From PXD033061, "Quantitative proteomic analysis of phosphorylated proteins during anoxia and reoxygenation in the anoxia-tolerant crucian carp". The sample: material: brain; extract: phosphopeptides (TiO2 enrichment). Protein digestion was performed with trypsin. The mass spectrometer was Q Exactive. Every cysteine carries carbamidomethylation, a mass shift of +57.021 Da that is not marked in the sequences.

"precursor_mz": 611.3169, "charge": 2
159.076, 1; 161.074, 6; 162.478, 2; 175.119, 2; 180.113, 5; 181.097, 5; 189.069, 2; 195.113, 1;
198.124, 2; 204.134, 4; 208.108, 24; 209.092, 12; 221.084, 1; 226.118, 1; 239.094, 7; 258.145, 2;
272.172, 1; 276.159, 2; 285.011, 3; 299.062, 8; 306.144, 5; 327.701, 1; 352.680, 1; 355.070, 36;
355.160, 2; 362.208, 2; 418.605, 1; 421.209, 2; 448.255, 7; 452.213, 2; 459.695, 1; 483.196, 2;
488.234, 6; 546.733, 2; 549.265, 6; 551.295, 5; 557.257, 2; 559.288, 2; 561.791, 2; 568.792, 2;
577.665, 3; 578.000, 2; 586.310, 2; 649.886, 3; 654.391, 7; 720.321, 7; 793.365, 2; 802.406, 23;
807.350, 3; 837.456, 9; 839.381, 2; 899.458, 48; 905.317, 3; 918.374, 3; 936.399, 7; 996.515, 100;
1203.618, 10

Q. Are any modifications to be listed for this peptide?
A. No, there is none to report.

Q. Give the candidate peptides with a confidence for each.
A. QPPPPEQPFGK
Match confidence: very strong
Runners-up: none close

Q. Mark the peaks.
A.
int(PP): 195.11
a2: 198.12
y2: 204.13
b2-H2O: 208.11
b2-NH3: 209.09
b2: 226.12
b3-NH3: 306.14
int(PEQ): 355.16
int(PPPE): 421.21
y4: 448.26
int(PPEQ): 452.21
int(PPPEQ): 549.27
y5-NH3: 559.29
y7: 802.41
y8: 899.46
y9: 996.52

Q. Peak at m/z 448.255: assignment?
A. Ion: y4. m/z: 448.255. Corresponds to the last 4 residues (PFGK), charge 1+.

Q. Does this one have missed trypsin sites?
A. Missed sites: 0.